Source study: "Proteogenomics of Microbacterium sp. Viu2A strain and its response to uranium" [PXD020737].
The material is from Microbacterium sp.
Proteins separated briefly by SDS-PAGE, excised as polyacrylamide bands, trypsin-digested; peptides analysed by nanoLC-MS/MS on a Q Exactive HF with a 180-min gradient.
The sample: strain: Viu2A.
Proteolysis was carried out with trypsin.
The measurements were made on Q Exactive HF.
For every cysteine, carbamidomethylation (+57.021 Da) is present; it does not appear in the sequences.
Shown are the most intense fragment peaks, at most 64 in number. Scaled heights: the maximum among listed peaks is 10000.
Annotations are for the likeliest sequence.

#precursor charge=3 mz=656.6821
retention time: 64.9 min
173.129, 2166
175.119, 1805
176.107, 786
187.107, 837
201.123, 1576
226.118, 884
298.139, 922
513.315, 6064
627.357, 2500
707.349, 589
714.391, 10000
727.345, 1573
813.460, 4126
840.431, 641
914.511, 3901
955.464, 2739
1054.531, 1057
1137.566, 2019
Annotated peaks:
| m/z | ion |
|---|---|
| 175.119 | y1 |
| 513.315 | y4 |
| 627.357 | y5 |
| 714.391 | y6 |
| 813.460 | y7 |
| 914.511 | y8 |
| 840.431 | b8 |
| 955.464 | b9 |
| 1054.531 | b10 |
| 1137.566 | b11-H2O |
| 173.129 | int. VT-CO |
| 187.107 | int. VS |
| 201.123 | int. VT |
| 226.118 | int. PQ |
Peptide call: FTGHQGVLDVTVSNPQIR [99%]
Elemental formula: C86H138N26O27
Share of listed intensity explained: 91%
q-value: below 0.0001
Observed mass: 1967.024 Da